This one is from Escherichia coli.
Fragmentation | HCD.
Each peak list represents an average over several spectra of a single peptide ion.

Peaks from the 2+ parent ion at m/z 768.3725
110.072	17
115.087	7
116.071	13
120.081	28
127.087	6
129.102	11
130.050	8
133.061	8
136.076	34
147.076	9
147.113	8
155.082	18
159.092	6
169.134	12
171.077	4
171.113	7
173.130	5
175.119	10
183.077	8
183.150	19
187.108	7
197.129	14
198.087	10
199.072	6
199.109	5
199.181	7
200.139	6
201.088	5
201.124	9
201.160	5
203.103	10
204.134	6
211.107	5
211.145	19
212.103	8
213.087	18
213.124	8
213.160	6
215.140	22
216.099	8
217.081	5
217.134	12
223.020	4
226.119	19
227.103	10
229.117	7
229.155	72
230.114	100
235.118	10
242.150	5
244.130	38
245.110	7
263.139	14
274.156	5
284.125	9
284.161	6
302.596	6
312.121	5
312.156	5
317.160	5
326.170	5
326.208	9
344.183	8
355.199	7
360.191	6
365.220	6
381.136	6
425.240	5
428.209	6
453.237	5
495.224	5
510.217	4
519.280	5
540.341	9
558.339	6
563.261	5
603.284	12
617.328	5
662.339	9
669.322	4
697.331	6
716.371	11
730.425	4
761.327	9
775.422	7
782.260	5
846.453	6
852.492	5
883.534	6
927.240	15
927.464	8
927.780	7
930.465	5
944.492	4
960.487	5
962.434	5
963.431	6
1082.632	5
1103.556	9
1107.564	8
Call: Q(pyro)YGPFNAIVEATDK
Conf.: very strong, 99%
Modifications: cyclisation to pyroglutamate on Q1
Elemental formula: C70H102N16O23
Backbone bonds with an ion: 7 of 13
From protein: Regulator of sigma-E protease RseP (rseP, P0AEH1)
Residues: 320-333
Taxon: Escherichia coli
Order not fixed by the main ion series: Q1-P4, E10-D13
Annotated peaks:
120.081,Imm-F
129.102,y1-H2O
136.076,Imm-Y
147.113,y1
244.130,y2-H2O
245.110,y2-NH3
563.261,y5
662.339,y6
761.327,b7
775.422,y7
846.453,y8
960.487,y9
1107.564,y10